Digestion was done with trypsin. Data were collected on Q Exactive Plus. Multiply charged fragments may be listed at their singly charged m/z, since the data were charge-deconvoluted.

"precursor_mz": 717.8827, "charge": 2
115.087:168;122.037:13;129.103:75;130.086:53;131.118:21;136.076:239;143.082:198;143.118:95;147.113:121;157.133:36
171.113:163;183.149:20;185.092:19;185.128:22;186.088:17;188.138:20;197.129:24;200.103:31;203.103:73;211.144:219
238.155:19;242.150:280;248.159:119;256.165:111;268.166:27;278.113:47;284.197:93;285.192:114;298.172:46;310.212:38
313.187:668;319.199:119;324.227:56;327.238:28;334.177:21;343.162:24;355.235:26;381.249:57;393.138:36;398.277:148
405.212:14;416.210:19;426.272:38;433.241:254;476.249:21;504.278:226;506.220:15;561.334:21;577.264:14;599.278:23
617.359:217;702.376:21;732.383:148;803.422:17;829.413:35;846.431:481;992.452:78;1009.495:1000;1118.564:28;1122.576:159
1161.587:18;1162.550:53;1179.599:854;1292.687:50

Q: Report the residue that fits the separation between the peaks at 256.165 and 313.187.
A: That is a gap of 57.022, so it matches glycine (G) (residue mass 57.021).

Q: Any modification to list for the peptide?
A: No.

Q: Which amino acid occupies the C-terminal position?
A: Lysine, symbol K.

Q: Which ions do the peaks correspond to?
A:
mz,ion
1009.495,y(9)
1179.599,y(11)
313.187,b(4)
846.431,y(8)
242.150,int(AIG)
433.241,y(4)
136.076,Y immonium
504.278,y(5)
617.359,y(6)
143.082,b(2)
115.087,a(2)
171.113,int(IG)
1122.576,y(10)
398.277,a(5)
732.383,y(7)
147.113,y(1)
319.199,y(3)
248.159,y(2)
285.192,a(4)
256.165,b(3)
143.118,int(IG-28)
284.197,int(IGL)
129.103,y(1)-18
130.086,y(1)-17
1292.687,y(12)
278.113,int(YN)
426.272,b(5)
393.138,int(YND)
157.133,int(AI-28)
355.235,int(AIGL)
343.162,int(NDL)
185.128,int(AI)
334.177,int(GLY)
238.155,b(3)-18
416.210,y(4)-17
1161.587,y(11)-18
186.088,int(AN)

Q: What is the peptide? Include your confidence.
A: AAIGLYNDLANATK (0.99)

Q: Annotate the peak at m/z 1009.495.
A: The peak at m/z 1009.495 belongs to y(9), i.e. the last 9 residues (YNDLANATK), charge 1+.